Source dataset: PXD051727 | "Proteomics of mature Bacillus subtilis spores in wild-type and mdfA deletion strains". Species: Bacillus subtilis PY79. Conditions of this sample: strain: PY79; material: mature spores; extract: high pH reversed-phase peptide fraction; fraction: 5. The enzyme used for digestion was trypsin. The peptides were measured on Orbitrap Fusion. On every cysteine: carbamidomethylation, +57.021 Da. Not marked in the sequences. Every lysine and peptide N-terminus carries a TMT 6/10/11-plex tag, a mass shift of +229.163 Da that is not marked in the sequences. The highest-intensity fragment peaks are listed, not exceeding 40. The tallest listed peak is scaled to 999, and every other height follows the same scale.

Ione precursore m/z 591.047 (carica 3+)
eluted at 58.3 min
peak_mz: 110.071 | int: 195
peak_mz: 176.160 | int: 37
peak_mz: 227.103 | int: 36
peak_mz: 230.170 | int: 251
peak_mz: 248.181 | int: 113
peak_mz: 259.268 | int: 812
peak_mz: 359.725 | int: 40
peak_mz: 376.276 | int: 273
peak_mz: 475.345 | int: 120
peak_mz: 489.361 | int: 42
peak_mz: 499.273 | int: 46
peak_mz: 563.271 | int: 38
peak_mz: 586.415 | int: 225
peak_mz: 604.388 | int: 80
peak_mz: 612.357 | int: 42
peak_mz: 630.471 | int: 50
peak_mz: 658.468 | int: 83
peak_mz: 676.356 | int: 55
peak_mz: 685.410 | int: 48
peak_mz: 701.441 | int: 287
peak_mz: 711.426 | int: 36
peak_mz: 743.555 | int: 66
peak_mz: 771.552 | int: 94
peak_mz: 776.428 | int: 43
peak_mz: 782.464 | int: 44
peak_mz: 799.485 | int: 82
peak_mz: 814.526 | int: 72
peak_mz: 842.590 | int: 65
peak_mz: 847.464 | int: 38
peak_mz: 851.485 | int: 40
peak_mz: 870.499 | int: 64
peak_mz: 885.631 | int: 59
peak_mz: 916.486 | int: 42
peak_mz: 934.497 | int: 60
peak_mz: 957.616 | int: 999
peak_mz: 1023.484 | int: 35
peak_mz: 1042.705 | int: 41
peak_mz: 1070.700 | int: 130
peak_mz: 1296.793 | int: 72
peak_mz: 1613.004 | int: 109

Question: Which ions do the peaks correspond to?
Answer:
376.276: y1
475.345: y2
604.388: y3
701.441: y4
814.526: y5
658.468: b2
771.552: b3
842.590: b4
957.616: b5
1070.700: b6
1296.793: b8
630.471: a2
743.555: a3
1042.705: a6
227.103: int. PE
230.170: intact tag

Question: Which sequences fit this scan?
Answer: KALADLPEVK (0.99)

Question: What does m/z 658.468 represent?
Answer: The peak at m/z 658.468 is the ion b2, which here means the first 2 residues (KA), charge 1+.

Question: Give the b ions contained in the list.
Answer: b2, b3, b4, b5, b6 and b8.

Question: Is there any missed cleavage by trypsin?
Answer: No cut occurred after K1, so the count is 1.

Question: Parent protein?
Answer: Fe-S protein maturation auxiliary factor YitW (yitW, P70949), residues 65 to 74.